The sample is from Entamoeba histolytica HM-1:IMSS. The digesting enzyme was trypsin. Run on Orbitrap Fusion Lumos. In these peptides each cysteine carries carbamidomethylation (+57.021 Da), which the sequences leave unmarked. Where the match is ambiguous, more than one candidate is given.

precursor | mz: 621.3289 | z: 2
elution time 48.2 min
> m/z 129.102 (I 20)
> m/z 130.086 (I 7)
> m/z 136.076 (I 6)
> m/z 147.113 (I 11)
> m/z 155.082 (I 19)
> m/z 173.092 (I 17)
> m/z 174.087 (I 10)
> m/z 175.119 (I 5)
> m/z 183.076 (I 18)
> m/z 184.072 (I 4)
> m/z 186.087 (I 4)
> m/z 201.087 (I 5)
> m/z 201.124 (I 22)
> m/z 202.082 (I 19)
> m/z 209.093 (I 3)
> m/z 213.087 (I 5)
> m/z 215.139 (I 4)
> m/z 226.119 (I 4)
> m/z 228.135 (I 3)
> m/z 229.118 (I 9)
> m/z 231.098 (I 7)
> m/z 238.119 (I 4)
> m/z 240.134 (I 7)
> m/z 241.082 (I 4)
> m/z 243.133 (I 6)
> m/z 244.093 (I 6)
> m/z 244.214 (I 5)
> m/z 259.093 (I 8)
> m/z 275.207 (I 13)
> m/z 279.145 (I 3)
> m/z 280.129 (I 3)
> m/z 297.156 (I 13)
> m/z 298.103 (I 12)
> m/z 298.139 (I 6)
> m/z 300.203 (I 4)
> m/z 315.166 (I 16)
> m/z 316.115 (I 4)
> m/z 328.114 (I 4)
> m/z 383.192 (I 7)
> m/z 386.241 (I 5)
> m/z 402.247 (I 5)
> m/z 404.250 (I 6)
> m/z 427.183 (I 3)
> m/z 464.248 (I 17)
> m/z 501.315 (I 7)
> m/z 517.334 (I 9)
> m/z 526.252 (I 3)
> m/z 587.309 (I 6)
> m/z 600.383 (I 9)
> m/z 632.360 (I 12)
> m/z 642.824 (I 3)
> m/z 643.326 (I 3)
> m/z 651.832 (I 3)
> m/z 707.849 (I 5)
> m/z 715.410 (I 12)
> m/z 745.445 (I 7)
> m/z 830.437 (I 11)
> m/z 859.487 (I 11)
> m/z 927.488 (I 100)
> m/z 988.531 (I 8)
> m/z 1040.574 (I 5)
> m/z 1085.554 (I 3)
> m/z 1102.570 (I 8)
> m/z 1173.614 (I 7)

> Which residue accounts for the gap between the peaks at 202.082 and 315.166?
Observed 113.084, residue mass 113.084, matched to leucine or isoleucine (L/I).

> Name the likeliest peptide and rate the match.
NSLPDDVVVQR - 99%

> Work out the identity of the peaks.
174.09: a2
175.12: y1
184.07: b2-H2O
202.08: b2
297.16: b3-H2O
298.14: b3-NH3
315.17: b3
328.11: int. PDD
402.25: y3
427.18: int. PDDV
464.25: y8 2+
501.32: y4
526.25: int. PDDVV
600.38: y5
715.41: y6
830.44: y7
927.49: y8
1040.57: y9
Likely co-fragmented peptide: EADLEEANENLDIEKK/3 at m/z 620.63, with y1 147.11, b2 201.09, y2 275.21, b3 316.12, y3 404.25, y4 517.33, y5 632.36, y6 745.45, y7 859.49, y8 988.53, y9 1102.57, y10 1173.61